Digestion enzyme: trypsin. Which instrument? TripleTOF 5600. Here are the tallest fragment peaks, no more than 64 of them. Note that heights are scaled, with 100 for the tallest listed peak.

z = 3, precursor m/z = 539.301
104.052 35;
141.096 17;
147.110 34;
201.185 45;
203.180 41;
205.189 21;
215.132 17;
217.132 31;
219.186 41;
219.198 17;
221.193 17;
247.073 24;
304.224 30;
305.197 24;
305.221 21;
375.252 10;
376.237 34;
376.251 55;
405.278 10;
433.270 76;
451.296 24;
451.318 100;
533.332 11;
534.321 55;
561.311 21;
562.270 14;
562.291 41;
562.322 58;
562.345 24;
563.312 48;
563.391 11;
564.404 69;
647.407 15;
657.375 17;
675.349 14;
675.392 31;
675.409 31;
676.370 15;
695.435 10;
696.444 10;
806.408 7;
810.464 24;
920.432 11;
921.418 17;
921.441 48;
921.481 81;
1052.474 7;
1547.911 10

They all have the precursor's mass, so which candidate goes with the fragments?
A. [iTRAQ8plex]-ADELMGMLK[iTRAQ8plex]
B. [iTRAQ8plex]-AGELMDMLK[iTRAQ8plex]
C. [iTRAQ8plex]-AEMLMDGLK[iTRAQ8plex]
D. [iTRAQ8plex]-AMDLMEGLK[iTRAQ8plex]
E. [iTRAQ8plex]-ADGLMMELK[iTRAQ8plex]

[iTRAQ8plex]-AGELMDMLK[iTRAQ8plex], labeled B. Per candidate, the matched b and y ions number 7 for A, 11 for B, 4 for C, 4 for D and 5 for E.

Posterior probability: 0.99
Assigned peaks:
104.052: imm. M
247.073: int. MD
376.251: b1
405.278: a2
433.270: b2
451.318: y1
534.321: a3
562.322: b3
564.404: y2
647.407: a4
657.375: b4-18
675.392: b4
695.435: y3
806.408: b5
810.464: y4
921.481: b6
1052.474: b7